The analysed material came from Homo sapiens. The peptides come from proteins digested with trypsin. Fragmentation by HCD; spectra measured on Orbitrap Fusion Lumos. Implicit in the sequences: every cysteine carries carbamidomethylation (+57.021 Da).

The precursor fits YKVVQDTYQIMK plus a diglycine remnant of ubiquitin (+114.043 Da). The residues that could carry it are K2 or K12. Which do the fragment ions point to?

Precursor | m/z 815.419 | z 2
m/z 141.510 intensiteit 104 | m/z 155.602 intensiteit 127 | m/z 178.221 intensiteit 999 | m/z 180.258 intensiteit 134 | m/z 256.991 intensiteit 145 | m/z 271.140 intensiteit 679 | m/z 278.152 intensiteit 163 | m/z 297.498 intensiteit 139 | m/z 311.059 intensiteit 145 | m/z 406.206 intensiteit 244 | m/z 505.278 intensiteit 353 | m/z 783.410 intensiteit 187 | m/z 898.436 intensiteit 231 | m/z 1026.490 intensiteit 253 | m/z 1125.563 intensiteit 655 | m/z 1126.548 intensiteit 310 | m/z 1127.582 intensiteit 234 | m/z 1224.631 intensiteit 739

K2 fits b2 at 406.206, y8 at 1026.490 and y10 at 1224.631; the alternative, K12, fails to. Result: site K2, YK[GG]VVQDTYQIMK.

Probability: 0.99
Marked peaks: 278.152 -> y2 +MK | 783.410 -> y6 | 898.436 -> y7 +D | 1026.490 -> y8 +Q | 1125.563 -> y9 +V | 1224.631 -> y10 +V | 406.206 -> b2 +YK[GG] | 505.278 -> b3 +V